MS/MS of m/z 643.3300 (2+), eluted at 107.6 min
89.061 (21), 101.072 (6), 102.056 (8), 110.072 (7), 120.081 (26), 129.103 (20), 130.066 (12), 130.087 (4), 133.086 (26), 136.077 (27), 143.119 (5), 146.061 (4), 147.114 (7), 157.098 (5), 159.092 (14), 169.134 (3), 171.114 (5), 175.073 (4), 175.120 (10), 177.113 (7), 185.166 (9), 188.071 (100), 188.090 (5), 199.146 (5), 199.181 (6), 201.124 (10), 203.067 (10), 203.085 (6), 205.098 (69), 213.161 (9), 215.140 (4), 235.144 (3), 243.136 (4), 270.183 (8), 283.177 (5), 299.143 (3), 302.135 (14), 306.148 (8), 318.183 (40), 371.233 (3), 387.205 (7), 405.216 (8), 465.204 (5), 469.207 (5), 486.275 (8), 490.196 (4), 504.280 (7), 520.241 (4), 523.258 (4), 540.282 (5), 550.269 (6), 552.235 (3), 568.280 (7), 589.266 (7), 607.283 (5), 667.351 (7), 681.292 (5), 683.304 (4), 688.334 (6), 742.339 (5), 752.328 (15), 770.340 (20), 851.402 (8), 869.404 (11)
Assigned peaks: imm. F = 120.081, imm. Y = 136.077, imm. W = 159.092, a2 = 175.073, b2 = 203.067, y1 = 205.098, internal-AVV = 270.183, b3 = 302.135, internal-SFA = 306.148, y2 = 318.183, internal-SFAV = 405.216, b4 = 465.204, internal-YSFA = 469.207, b5 = 552.235, b6-H2O = 681.292, a7 = 742.339, b7-H2O = 752.328, b7 = 770.340, b8-H2O = 851.402, b8 = 869.404
Candidate: SDVYSFAVVLW, probability 0.99
PTMs: none
Elemental formula: C63H88N12O17
Mass error: +5.0 ppm
Share of listed intensity explained: 43%
Measured neutral mass: 1284.645 Da
Termini: one end was not made by the enzyme
Residues the ladder does not order: S1-D2, F6-A7

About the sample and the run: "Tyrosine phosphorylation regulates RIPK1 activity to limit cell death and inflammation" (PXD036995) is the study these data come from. The sample is from Homo sapiens. Sample conditions: strain: HEK293T; material: cells; genotype: overexpression of Flag-tagged human RIPK1; treatment: anti-Flag pull-down of Flag-RIPK1; extract: anti-Flag immunoprecipitate, in-gel tryptic digest. The digesting enzyme was trypsin. Spectra were acquired by HCD fragmentation; the instrument was Orbitrap Fusion.